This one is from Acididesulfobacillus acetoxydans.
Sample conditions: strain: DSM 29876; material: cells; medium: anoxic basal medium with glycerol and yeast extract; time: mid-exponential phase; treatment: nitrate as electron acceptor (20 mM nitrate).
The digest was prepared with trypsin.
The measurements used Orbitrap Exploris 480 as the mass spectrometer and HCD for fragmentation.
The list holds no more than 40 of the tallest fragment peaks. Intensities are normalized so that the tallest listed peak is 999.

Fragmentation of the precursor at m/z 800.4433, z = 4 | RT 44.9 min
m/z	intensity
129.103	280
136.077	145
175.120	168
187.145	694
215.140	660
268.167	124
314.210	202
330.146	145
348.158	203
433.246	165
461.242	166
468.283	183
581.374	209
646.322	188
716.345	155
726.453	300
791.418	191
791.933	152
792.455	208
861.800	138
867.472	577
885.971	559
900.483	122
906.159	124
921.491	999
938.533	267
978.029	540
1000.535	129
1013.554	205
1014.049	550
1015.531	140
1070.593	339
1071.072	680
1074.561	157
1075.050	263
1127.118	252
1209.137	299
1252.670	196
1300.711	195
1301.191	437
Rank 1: TLVATLPSYLNALAGDGVHVVTVNDYLARR
Confidence in the match: 90%
Other possibilities: none found
Molecular formula: C143H232N40O43; Precursor mass error: +7.6 ppm; Bond coverage: 9 of 29; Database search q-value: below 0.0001; Observed mass: 3197.744 Da; Residues the ladder does not order: T1-L2, A4-L6, P7-Y9, L10-N11, G15-R29
Peak assignments:
  921.491 y17++
  187.145 a2
  215.140 b2
  867.472 y24+++
  885.971 y16++
  978.029 y18++
  1127.118 y21++
  581.374 b6-H2O
  1013.554 y19++
  348.158 int PSY
  314.210 b3
  1252.670 b25-NH3++
  646.322 int PSYLNA
  468.283 b5-H2O
  175.120 y1
  461.242 int LPSY
  136.077 immonium Y
  330.146 int PSY-H2O